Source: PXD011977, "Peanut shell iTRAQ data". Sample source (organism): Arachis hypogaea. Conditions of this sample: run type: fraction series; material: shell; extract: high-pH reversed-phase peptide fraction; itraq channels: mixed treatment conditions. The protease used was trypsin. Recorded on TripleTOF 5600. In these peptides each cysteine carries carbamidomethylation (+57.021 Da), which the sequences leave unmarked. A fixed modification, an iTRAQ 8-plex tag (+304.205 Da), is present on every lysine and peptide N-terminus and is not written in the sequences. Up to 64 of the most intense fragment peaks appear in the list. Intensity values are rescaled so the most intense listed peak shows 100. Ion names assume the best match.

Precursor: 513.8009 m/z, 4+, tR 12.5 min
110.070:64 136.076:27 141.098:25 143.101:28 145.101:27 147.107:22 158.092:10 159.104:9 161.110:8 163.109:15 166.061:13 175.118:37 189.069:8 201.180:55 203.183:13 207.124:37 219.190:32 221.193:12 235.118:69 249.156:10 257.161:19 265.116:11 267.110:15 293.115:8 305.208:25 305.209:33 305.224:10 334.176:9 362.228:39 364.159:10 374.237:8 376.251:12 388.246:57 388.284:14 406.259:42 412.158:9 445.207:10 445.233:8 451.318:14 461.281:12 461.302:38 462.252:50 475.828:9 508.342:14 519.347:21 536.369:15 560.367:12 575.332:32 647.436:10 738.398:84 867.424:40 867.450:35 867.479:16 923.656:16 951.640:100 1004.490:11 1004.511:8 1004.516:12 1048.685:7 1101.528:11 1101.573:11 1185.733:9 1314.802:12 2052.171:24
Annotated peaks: 175.12 (y1 +R), 462.25 (y4 +GMV), 575.33 (y5 +I), 738.40 (y6 +Y), 867.45 (y7 +E), 1004.49 (y8 +H), 406.26 (b1 +T), 519.35 (b2 +L), 951.64 (b3 +K), 1048.69 (b4 +P), 1314.80 (b6 +HE), 158.09 (y1-NH3), 257.16 (y2-NH3), 923.66 (a3), 2052.17 (precursor), 334.18 (internal-YIG), 364.16 (internal-PHE), 110.07 (Imm-H), 136.08 (Imm-Y), 305.21 (whole tag)
Matches:
1. TLKPHEYIGMVR | firm
Modified residues: only the fixed ones; Elemental formula: C79[13C]14H154N24[15N]2O23S; Monoisotopic mass: 2051.1811 Da; Explained intensity: 43%; Measured neutral mass: 2051.174 Da